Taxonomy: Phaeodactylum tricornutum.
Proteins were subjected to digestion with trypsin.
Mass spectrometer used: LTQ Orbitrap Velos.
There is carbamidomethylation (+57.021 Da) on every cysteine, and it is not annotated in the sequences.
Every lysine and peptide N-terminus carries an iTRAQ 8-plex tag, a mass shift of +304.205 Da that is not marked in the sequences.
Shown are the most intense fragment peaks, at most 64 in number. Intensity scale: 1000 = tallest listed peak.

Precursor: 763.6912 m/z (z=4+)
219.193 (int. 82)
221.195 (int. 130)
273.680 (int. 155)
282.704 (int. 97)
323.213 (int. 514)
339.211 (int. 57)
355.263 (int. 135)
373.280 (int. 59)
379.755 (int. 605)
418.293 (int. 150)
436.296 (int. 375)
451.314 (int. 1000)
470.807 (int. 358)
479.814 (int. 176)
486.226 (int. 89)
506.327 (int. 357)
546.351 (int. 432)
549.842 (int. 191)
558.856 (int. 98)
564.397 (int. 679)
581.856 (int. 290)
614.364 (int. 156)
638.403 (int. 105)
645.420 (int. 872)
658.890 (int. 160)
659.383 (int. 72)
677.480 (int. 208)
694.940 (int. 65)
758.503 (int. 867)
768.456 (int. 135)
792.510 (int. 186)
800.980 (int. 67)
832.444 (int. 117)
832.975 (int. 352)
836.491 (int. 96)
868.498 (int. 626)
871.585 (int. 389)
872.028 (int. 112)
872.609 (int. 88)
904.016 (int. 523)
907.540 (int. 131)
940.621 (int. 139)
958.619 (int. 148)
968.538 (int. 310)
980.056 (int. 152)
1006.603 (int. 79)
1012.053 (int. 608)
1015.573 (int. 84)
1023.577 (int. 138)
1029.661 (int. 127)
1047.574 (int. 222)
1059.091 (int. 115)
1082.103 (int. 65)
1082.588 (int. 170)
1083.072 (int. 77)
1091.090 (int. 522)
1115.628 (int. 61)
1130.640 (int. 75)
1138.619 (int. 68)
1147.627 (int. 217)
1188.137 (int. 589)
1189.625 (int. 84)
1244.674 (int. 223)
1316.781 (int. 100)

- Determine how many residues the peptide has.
  It contains 22 residues.

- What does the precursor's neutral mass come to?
  Neutral mass: 3050.736 Da; formula: (m/z − 1.00728) × 4.

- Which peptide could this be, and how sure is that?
  LQVLLSASEAAEM(+15.99)ILRVDDIIK (prob. 99%)

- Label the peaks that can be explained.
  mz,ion
282.704,y2²⁺
418.293,b1
451.314,y1
486.226,RVDD internal
546.351,b2
564.397,y2
581.856,y7²⁺
638.403,y8²⁺
645.420,b3
677.480,y3
694.940,y9²⁺
758.503,b4
768.456,y10²⁺
792.510,y4
800.980,y11-CH4SO²⁺
832.975,y11²⁺
836.491,y12-CH4SO²⁺
868.498,y12²⁺
871.585,b5
904.016,y13²⁺
907.540,y5
940.621,b6-H2O
958.619,b6
968.538,y14²⁺
980.056,y15-CH4SO²⁺
1006.603,y6
1012.053,y15²⁺
1015.573,y16-CH4SO²⁺
1023.577,b16²⁺
1029.661,b7
1047.574,y16²⁺
1059.091,y17-CH4SO²⁺
1082.588,y17-NH3²⁺
1091.090,y17²⁺
1115.628,y18-CH4SO²⁺
1130.640,b18²⁺
1138.619,y18-H2O²⁺
1147.627,y18²⁺
1188.137,b19²⁺
1244.674,b20²⁺
1316.781,b10